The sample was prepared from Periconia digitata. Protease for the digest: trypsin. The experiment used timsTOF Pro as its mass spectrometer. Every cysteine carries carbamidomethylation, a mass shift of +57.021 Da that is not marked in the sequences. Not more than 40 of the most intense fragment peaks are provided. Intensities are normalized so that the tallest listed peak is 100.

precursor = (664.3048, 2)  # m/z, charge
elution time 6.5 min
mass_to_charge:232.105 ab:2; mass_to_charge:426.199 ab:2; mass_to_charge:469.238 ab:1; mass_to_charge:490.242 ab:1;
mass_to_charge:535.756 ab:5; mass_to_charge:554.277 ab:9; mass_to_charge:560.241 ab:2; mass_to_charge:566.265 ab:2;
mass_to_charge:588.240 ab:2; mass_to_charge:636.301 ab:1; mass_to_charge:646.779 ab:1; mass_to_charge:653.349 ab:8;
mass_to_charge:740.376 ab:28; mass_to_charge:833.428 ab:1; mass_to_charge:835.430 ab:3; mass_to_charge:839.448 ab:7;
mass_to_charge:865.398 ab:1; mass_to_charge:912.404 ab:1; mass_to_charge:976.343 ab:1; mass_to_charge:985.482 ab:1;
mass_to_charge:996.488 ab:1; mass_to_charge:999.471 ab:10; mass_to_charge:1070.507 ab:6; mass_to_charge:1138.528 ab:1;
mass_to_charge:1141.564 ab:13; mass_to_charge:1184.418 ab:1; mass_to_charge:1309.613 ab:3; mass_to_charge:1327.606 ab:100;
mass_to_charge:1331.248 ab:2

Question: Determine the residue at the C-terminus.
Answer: Arginine, R.

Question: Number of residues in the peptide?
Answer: A total of 13 residues.

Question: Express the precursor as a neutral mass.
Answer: It comes to 1326.595 Da, via (m/z − 1.00728) × 2.

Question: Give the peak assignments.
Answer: y5 = 554.277, y6 +V = 653.349, y7 +S = 740.376, y8 +V = 839.448, y9 +C = 999.471, y10 +A = 1070.507, y10++ = 535.756, y11 +A = 1141.564, b6 = 588.240, precursor = 1327.606

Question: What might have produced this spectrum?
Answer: GEAACVSVHGANR - 0.99

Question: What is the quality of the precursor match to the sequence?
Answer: The calculated value is m/z 664.3122, and the resulting error is -11.2 ppm.

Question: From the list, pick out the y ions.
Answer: y5, y6, y7, y8, y9, y10 and y11.

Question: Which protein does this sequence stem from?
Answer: Succinate dehydrogenase [ubiquinone] flavoprotein subunit, mitochondrial (PDIGIT_LOCUS4577, A0A9W4XH75), residues 508 to 520.